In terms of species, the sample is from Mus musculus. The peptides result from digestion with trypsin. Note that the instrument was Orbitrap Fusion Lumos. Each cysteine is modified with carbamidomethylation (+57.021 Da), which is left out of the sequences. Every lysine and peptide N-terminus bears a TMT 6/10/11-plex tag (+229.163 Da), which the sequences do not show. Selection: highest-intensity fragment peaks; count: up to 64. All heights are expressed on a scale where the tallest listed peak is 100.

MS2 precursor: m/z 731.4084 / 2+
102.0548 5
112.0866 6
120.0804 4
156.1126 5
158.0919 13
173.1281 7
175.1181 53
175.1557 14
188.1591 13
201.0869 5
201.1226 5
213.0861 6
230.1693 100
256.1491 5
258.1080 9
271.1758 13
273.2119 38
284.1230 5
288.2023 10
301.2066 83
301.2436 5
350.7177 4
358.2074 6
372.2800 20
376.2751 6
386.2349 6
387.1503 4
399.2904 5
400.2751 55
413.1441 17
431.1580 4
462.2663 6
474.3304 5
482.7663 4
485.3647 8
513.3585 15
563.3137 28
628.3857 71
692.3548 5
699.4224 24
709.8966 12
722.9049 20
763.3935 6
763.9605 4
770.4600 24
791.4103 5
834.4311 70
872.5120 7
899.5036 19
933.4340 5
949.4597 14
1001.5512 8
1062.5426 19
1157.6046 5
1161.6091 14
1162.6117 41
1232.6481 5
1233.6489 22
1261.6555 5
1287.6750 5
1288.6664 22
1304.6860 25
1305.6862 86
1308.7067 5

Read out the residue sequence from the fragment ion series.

A precursor at m/z 731.4084 with charge 2+ means a neutral mass of 1460.802 Da.

Take water plus a proton (19.018) as the start and read the y series from the C-terminus:
y1 175.1181: +156.1003 = R
y2 288.2023: +113.0842 = L/I
y4 462.2663: +174.0640 = a mass that would fit S + S
y5 563.3137: +101.0474 = T
y6 692.3548: +129.0411 = E
y7 763.3935: +71.0387 = A
y8 834.4311: +71.0376 = A
y9 949.4597: +115.0286 = D
y10 1062.5426: +113.0829 = L/I
y11 1161.6091: +99.0665 = V
Between the last y ion and the whole peptide (MH+): 300.20 = A with the terminal +229.16

b-ion ladder, read starting at the N-terminus, from a single proton (1.007):
b1 301.2066: +300.1993 = A with the terminal +229.16
b2 400.2751: +99.0685 = V
b3 513.3585: +113.0834 = L/I
b4 628.3857: +115.0272 = D
b5 699.4224: +71.0367 = A
b6 770.4600: +71.0376 = A
b7 899.5036: +129.0436 = E

These singly charged ions give only part of the sequence: AVLDAAET[174.0640]LR. L = Leu or Ile.

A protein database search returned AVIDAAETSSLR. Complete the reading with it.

174.0640: SS, 174.064 by calculation
Its calculated mass is 1460.804 Da, and the precursor gives 1460.802.

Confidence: confident, 99%
Peak annotations: 175.1181 y1 | 288.2023 y2 | 462.2663 y4 | 563.3137 y5 | 692.3548 y6 | 763.3935 y7 | 834.4311 y8 | 949.4597 y9 | 1062.5426 y10 | 1161.6091 y11 | 301.2066 b1 | 400.2751 b2 | 513.3585 b3 | 628.3857 b4 | 699.4224 b5 | 770.4600 b6 | 899.5036 b7 | 158.0919 y1-NH3 | 271.1758 y2-NH3 | 358.2074 y3-NH3 | 273.2119 a1 | 372.2800 a2 | 485.3647 a3 | 173.1281 int(SL-CO) | 201.0869 int(AE) | 201.1226 int(SL) | 258.1080 int(DAA) | 387.1503 int(DAAE) | 102.0548 imm E | 112.0866 imm R-NH3 | 230.1693 cleaved tag